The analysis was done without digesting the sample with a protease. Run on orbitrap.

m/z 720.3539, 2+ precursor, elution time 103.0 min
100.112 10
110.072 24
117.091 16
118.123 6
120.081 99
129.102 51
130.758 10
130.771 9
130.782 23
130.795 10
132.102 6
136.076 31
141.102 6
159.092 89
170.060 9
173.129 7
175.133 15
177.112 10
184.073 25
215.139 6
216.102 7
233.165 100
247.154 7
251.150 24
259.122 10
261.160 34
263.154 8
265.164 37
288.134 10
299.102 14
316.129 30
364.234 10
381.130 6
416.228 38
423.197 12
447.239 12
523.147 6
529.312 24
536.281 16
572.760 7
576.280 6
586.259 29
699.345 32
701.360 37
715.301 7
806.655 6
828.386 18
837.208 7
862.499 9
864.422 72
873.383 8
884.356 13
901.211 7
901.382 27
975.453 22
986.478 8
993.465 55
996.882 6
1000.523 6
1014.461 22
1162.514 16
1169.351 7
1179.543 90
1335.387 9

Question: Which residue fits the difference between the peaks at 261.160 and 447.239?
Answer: Difference 186.079, in line with tryptophan (W) (residue mass 186.079).

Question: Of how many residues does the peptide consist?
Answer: 11 residues long.

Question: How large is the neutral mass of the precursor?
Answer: A neutral mass of 1438.693 Da follows from (m/z − 1.00728) × 2.

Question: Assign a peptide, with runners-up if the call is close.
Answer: FLWEYGDLHLF, 0.99

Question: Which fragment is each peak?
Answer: 416.228 y3; 529.312 y4; 701.360 y6; 864.422 y7; 993.465 y8; 1179.543 y9; 261.160 b2; 447.239 b3; 576.280 b4; 975.453 y8-18; 233.165 a2; 251.150 internal LH; 288.134 internal WE-28; 316.129 internal WE; 364.234 internal LHL; 423.197 internal GDLH; 110.072 imm H; 120.081 imm F; 136.076 imm Y; 159.092 imm W

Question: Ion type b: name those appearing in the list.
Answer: b2, b3 and b4.

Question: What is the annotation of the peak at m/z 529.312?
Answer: m/z 529.312 is y4: the last 4 residues (LHLF), charge 1+.